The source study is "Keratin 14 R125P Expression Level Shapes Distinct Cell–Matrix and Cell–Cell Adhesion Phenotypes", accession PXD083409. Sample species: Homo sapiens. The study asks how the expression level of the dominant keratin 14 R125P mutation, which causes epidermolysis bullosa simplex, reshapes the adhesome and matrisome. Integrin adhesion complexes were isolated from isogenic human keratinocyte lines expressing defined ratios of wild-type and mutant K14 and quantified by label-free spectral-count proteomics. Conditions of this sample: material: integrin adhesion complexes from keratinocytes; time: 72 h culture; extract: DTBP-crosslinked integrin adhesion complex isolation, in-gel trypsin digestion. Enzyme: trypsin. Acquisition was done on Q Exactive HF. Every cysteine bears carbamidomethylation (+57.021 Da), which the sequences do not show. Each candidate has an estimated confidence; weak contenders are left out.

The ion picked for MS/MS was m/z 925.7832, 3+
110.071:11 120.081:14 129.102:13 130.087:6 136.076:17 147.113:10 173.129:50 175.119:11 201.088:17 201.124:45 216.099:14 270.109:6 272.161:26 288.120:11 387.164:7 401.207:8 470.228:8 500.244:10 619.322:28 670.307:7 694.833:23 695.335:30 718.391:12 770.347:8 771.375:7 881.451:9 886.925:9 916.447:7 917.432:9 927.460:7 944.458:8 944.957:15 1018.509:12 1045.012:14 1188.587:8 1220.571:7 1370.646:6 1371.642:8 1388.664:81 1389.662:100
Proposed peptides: {"SLAESEASLGNTNIPASDHYVGPNGFK": "very likely, 90%"}
Chemical formula: C120H183N33O43; Calculated monoisotopic mass: 2774.3148 Da; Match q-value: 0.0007; Protein match: Laminin subunit gamma-2 (LAMC2, Q13753); Protein positions: 729-755; Taxon: Homo sapiens
Ion assignments: 147.11 = y1, 619.32 = y6, 718.39 = y7, 881.45 = y8, 1018.51 = y9, 1220.57 = y11, 1388.66 = y13, 694.83 = y13^2+, 944.46 = y18^2+, 201.12 = b2, 272.16 = b3, 401.21 = b4, 129.10 = y1-H2O, 130.09 = y1-NH3, 1371.64 = y13-NH3, 470.23 = b5-H2O, 670.31 = b7-H2O, 1370.65 = b14-NH3, 173.13 = a2, 201.09 = int. AE, 216.10 = int. NT, 270.11 = int. AES-H2O, 288.12 = int. AES, 387.16 = int. GNTN, 110.07 = Imm-H, 120.08 = Imm-F, 136.08 = Imm-Y, 695.34 = y13^2+ 13C, 944.96 = y18^2+ 13C, 1389.66 = y13 13C